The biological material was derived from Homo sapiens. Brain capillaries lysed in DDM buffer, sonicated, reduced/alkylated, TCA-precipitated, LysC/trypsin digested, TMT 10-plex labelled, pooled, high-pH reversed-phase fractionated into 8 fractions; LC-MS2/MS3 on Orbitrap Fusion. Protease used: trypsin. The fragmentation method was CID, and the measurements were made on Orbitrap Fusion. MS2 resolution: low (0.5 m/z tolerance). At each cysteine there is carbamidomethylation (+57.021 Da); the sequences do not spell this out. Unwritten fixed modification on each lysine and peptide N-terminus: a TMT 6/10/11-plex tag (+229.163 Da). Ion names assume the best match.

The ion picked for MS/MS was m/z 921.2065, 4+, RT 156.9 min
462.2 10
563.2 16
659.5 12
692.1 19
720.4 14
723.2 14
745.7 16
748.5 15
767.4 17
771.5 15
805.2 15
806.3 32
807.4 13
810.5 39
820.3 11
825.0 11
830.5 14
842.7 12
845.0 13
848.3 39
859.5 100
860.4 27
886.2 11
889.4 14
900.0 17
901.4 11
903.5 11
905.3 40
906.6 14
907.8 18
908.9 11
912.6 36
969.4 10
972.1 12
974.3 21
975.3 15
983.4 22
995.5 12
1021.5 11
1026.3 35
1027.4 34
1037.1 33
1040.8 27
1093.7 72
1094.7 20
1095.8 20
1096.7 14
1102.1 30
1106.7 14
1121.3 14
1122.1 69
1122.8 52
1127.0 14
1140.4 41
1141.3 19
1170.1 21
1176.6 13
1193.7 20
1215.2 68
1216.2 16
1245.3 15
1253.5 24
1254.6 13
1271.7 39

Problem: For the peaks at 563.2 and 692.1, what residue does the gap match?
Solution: That is a gap of 128.9, so it matches glutamate (E) (residue mass 129.0).

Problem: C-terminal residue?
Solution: R (arginine).

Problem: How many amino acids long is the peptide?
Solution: 32 residues.

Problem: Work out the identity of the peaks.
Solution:
  462.2 y4
  563.2 y5
  692.1 y6
  720.4 y12++
  806.3 y7
  807.4 y7 iso1
  859.5 b15++
  907.8 b16++
  969.4 y8
  983.4 y17++
  1026.3 y9
  1037.1 b18++
  1093.7 b19++
  1122.1 b20++
  1140.4 y10
  1141.3 y10 iso1
  1176.6 b10
  1215.2 b21++
  1253.5 y11
  1254.6 y11 iso1
  1271.7 b22++

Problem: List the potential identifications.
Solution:
1. GSLVALGFSDGQEARPEEIGWLNGYNETTGER (prob. 99%)

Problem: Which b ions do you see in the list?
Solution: b10, b15, b16, b18, b19, b20, b21 and b22.

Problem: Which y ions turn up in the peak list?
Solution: y4, y5, y6, y7, y8, y9, y10, y11, y12 and y17.